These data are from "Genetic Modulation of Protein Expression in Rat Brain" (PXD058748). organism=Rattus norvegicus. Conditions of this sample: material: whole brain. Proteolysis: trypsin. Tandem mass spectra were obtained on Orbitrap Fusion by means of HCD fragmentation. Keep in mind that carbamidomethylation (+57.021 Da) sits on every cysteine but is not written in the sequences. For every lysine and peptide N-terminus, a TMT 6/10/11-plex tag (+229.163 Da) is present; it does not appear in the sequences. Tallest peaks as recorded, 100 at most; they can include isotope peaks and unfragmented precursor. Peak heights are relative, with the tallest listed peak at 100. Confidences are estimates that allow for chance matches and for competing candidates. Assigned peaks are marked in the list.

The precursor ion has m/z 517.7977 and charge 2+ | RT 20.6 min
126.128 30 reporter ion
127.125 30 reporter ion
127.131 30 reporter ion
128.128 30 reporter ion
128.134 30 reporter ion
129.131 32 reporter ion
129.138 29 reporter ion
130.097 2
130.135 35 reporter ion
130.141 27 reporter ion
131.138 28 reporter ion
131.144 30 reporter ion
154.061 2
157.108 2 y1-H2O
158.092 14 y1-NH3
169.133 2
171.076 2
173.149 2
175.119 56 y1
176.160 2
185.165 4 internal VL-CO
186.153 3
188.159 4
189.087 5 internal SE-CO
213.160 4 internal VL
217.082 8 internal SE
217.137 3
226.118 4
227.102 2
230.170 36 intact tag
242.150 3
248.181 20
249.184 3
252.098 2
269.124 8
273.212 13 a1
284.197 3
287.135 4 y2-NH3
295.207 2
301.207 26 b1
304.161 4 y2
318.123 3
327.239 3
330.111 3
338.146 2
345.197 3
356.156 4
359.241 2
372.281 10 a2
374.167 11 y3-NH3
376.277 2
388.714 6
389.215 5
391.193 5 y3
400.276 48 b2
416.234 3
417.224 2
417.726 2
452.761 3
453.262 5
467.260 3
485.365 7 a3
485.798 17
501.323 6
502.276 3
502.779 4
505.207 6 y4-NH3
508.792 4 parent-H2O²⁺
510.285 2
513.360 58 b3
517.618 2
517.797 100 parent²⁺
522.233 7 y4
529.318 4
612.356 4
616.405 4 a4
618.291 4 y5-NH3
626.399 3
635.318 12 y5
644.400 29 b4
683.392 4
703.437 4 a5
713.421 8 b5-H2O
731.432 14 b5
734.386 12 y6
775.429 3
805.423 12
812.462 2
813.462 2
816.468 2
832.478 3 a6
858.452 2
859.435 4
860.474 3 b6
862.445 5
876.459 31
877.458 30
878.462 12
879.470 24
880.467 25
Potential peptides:
1. AVLMSER, confident
Modified residues: only the fixed ones
Elemental formula: C41[13C]4H80N11[15N]O13S